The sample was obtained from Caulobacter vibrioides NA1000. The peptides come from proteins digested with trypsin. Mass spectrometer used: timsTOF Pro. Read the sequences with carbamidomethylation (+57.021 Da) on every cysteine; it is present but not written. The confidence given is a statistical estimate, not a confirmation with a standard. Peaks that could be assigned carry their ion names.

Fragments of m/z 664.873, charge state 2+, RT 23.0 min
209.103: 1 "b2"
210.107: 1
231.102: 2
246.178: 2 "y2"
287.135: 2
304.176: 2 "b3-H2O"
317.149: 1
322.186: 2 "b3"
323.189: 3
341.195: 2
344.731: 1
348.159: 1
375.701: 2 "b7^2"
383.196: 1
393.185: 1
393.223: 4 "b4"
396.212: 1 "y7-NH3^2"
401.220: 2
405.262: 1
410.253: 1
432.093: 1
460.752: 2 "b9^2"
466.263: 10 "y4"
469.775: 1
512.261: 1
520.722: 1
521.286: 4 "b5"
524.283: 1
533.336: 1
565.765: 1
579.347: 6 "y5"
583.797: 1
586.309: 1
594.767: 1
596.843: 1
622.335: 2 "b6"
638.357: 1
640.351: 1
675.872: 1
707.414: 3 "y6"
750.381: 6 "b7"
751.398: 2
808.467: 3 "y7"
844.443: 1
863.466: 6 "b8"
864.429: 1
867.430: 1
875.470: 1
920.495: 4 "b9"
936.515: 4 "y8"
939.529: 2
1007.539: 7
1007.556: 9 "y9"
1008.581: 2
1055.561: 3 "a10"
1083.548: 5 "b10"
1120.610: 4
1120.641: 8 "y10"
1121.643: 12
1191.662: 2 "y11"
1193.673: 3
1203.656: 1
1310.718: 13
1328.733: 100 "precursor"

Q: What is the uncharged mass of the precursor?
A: It comes to 1327.731 Da, via (m/z − 1.00728) × 2.

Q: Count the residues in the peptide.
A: It has 12 residues.

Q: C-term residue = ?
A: Lysine (K)

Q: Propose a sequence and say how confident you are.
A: HALAQTQLGYVK
How sure: almost certain, 99%